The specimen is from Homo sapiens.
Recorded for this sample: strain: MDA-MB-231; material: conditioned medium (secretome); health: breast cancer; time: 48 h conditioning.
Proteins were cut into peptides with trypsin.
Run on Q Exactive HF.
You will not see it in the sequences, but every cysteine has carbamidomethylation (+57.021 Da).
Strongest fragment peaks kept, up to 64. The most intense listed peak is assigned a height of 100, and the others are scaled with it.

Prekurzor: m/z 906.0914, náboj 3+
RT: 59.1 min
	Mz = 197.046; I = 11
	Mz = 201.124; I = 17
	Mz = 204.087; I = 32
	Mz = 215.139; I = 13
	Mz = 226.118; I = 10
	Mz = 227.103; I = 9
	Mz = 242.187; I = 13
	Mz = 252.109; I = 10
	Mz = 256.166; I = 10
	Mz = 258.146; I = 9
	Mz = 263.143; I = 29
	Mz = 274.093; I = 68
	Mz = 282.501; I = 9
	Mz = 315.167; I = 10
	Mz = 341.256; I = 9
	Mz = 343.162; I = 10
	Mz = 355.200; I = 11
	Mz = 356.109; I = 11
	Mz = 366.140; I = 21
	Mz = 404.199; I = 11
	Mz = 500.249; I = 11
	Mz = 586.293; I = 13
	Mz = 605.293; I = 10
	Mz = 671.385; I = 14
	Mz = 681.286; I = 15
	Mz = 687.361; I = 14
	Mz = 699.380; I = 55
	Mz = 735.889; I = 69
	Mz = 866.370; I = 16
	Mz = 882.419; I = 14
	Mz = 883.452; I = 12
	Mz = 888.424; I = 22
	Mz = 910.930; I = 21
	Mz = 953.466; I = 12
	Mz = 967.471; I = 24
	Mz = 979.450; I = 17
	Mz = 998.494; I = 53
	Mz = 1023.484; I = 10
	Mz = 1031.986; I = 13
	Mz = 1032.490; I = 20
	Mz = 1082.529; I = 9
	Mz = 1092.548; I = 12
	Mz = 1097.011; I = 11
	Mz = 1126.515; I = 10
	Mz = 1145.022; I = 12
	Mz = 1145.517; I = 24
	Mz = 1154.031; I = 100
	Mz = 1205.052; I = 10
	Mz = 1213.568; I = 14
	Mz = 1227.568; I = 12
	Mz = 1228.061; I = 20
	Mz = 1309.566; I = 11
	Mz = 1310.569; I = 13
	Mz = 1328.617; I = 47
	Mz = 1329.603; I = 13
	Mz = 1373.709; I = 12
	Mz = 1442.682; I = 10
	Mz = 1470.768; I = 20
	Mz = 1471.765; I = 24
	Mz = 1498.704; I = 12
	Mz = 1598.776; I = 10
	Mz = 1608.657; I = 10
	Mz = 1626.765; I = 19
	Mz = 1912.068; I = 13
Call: SLDRNLPSDSQDLGQHGLEEDFML
Confidence: 99%
Matched intensity: 47% | Backbone bonds with an ion: 15 of 23 | From protein: Serglycin (SRGN, P10124) | Species: Homo sapiens
Peak identities:
	Mz = 197.046; I = 11; ann = n/a
	Mz = 201.124; I = 17; ann = b(2)
	Mz = 204.087; I = 32; ann = n/a
	Mz = 215.139; I = 13; ann = n/a
	Mz = 226.118; I = 10; ann = n/a
	Mz = 227.103; I = 9; ann = n/a
	Mz = 242.187; I = 13; ann = n/a
	Mz = 252.109; I = 10; ann = n/a
	Mz = 256.166; I = 10; ann = n/a
	Mz = 258.146; I = 9; ann = n/a
	Mz = 263.143; I = 29; ann = y(2)
	Mz = 274.093; I = 68; ann = n/a
	Mz = 282.501; I = 9; ann = n/a
	Mz = 315.167; I = 10; ann = n/a
	Mz = 341.256; I = 9; ann = n/a
	Mz = 343.162; I = 10; ann = n/a
	Mz = 355.200; I = 11; ann = n/a
	Mz = 356.109; I = 11; ann = n/a
	Mz = 366.140; I = 21; ann = n/a
	Mz = 404.199; I = 11; ann = n/a
	Mz = 500.249; I = 11; ann = n/a
	Mz = 586.293; I = 13; ann = b(5)
	Mz = 605.293; I = 10; ann = n/a
	Mz = 671.385; I = 14; ann = a(6)
	Mz = 681.286; I = 15; ann = n/a
	Mz = 687.361; I = 14; ann = n/a
	Mz = 699.380; I = 55; ann = b(6)
	Mz = 735.889; I = 69; ann = n/a
	Mz = 866.370; I = 16; ann = n/a
	Mz = 882.419; I = 14; ann = b(16)^2
	Mz = 883.452; I = 12; ann = b(8)
	Mz = 888.424; I = 22; ann = n/a
	Mz = 910.930; I = 21; ann = b(17)^2
	Mz = 953.466; I = 12; ann = n/a
	Mz = 967.471; I = 24; ann = b(18)^2
	Mz = 979.450; I = 17; ann = n/a
	Mz = 998.494; I = 53; ann = b(9)
	Mz = 1023.484; I = 10; ann = b(19)-NH3^2
	Mz = 1031.986; I = 13; ann = b(19)^2
	Mz = 1032.490; I = 20; ann = b(19)^2 M+1
	Mz = 1082.529; I = 9; ann = n/a
	Mz = 1092.548; I = 12; ann = n/a
	Mz = 1097.011; I = 11; ann = n/a
	Mz = 1126.515; I = 10; ann = n/a
	Mz = 1145.022; I = 12; ann = b(21)-H2O^2
	Mz = 1145.517; I = 24; ann = b(21)-NH3^2
	Mz = 1154.031; I = 100; ann = b(21)^2
	Mz = 1205.052; I = 10; ann = n/a
	Mz = 1213.568; I = 14; ann = b(11)
	Mz = 1227.568; I = 12; ann = b(22)^2
	Mz = 1228.061; I = 20; ann = b(22)^2 M+1
	Mz = 1309.566; I = 11; ann = n/a
	Mz = 1310.569; I = 13; ann = n/a
	Mz = 1328.617; I = 47; ann = b(12)
	Mz = 1329.603; I = 13; ann = n/a
	Mz = 1373.709; I = 12; ann = n/a
	Mz = 1442.682; I = 10; ann = n/a
	Mz = 1470.768; I = 20; ann = n/a
	Mz = 1471.765; I = 24; ann = n/a
	Mz = 1498.704; I = 12; ann = b(14)
	Mz = 1598.776; I = 10; ann = a(15)
	Mz = 1608.657; I = 10; ann = n/a
	Mz = 1626.765; I = 19; ann = b(15)
	Mz = 1912.068; I = 13; ann = n/a